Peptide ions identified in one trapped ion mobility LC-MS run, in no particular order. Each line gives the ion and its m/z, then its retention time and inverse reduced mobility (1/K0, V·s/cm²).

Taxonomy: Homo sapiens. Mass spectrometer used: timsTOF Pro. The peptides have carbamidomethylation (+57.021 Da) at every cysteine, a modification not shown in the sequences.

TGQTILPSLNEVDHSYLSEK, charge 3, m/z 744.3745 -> 1/K0 0.915, RT 69.1 min
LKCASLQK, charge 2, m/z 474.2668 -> 1/K0 0.830, RT 9.9 min
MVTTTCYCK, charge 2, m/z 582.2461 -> 1/K0 0.888, RT 25.1 min
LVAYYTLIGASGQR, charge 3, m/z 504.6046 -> 1/K0 0.857, RT 65.6 min
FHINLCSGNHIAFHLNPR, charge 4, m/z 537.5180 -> 1/K0 0.856, RT 56.4 min
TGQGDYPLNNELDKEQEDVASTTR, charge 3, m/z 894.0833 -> 1/K0 0.980, RT 52.2 min
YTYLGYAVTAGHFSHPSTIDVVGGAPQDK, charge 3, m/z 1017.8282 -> 1/K0 1.133, RT 67.0 min
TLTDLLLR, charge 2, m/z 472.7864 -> 1/K0 0.842, RT 69.2 min
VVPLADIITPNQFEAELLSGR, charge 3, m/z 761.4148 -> 1/K0 0.912, RT 104.6 min
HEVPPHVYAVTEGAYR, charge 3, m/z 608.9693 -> 1/K0 0.912, RT 37.3 min
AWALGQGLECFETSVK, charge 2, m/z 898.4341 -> 1/K0 1.117, RT 81.2 min
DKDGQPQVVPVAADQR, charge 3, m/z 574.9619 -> 1/K0 0.805, RT 35.2 min
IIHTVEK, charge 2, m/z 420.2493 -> 1/K0 0.801, RT 14.2 min
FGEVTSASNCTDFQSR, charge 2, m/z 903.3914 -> 1/K0 1.069, RT 42.4 min
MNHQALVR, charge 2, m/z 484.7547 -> 1/K0 0.827, RT 12.8 min
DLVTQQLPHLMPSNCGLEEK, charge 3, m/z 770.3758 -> 1/K0 0.922, RT 71.6 min
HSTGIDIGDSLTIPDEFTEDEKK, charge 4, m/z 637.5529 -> 1/K0 0.917, RT 70.1 min
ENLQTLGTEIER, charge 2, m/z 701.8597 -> 1/K0 0.971, RT 51.3 min
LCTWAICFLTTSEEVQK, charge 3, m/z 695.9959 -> 1/K0 0.932, RT 88.8 min
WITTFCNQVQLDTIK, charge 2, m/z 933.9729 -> 1/K0 1.137, RT 75.5 min
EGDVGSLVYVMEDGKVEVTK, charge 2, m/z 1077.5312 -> 1/K0 1.320, RT 70.4 min
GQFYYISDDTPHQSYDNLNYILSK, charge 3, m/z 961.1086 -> 1/K0 1.043, RT 77.1 min
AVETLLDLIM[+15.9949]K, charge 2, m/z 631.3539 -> 1/K0 0.927, RT 85.3 min
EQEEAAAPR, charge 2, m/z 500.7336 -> 1/K0 0.848, RT 12.7 min
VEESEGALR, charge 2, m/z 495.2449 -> 1/K0 0.812, RT 21.5 min
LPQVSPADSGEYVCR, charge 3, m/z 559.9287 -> 1/K0 0.839, RT 48.4 min
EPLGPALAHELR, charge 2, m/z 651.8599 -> 1/K0 0.995, RT 48.0 min
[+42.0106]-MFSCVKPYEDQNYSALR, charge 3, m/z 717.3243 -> 1/K0 0.931, RT 71.3 min
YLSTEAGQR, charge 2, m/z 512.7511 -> 1/K0 0.830, RT 19.9 min
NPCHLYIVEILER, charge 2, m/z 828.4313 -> 1/K0 1.088, RT 73.6 min
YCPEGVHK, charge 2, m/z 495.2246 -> 1/K0 0.815, RT 11.3 min
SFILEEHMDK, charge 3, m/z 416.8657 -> 1/K0 0.767, RT 43.2 min
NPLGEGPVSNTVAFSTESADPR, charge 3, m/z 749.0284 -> 1/K0 0.999, RT 61.8 min
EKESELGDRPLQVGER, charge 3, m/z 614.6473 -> 1/K0 0.820, RT 32.1 min
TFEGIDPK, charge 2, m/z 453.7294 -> 1/K0 0.809, RT 35.0 min
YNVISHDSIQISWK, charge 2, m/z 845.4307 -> 1/K0 1.099, RT 59.8 min
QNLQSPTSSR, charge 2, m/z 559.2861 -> 1/K0 0.870, RT 18.4 min
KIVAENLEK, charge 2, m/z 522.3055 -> 1/K0 0.860, RT 23.4 min
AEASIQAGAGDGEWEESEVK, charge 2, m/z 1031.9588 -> 1/K0 1.154, RT 48.5 min
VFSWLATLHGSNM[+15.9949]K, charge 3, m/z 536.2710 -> 1/K0 0.872, RT 61.5 min
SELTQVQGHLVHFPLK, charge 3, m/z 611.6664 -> 1/K0 0.858, RT 58.5 min
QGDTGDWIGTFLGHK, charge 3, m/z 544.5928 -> 1/K0 0.833, RT 73.6 min
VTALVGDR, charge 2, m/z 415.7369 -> 1/K0 0.781, RT 26.3 min
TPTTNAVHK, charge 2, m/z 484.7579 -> 1/K0 0.807, RT 0.9 min
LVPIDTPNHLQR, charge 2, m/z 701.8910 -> 1/K0 1.015, RT 40.7 min
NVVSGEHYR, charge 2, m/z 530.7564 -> 1/K0 0.868, RT 15.8 min
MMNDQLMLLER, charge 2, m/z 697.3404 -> 1/K0 0.980, RT 67.0 min
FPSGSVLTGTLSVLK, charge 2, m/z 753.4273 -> 1/K0 1.032, RT 81.7 min
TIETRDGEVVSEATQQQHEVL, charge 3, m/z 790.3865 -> 1/K0 0.942, RT 50.5 min
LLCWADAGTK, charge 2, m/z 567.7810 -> 1/K0 0.894, RT 48.5 min
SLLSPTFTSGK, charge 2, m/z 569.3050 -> 1/K0 0.889, RT 51.4 min
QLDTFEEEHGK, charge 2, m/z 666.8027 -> 1/K0 0.943, RT 25.8 min
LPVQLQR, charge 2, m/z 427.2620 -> 1/K0 0.794, RT 36.4 min
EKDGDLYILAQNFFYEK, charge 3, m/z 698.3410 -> 1/K0 0.919, RT 88.5 min
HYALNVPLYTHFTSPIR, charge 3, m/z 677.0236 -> 1/K0 0.964, RT 67.3 min
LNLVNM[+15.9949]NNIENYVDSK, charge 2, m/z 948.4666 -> 1/K0 1.140, RT 64.0 min
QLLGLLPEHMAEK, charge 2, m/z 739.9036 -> 1/K0 1.063, RT 60.9 min
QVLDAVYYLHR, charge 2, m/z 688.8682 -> 1/K0 1.027, RT 56.9 min
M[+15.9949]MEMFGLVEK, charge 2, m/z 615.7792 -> 1/K0 0.934, RT 60.5 min
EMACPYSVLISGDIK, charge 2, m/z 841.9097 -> 1/K0 1.094, RT 74.3 min
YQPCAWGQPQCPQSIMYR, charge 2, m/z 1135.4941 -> 1/K0 1.225, RT 60.7 min
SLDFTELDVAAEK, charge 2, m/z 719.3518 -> 1/K0 0.988, RT 69.4 min
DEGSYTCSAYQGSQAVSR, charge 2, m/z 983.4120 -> 1/K0 1.109, RT 37.1 min
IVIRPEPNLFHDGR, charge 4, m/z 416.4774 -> 1/K0 0.777, RT 48.0 min
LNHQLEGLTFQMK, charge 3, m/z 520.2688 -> 1/K0 0.837, RT 53.6 min
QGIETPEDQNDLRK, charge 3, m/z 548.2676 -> 1/K0 0.818, RT 30.0 min
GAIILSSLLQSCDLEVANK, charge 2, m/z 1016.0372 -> 1/K0 1.192, RT 89.4 min
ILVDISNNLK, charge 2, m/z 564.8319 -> 1/K0 0.916, RT 56.9 min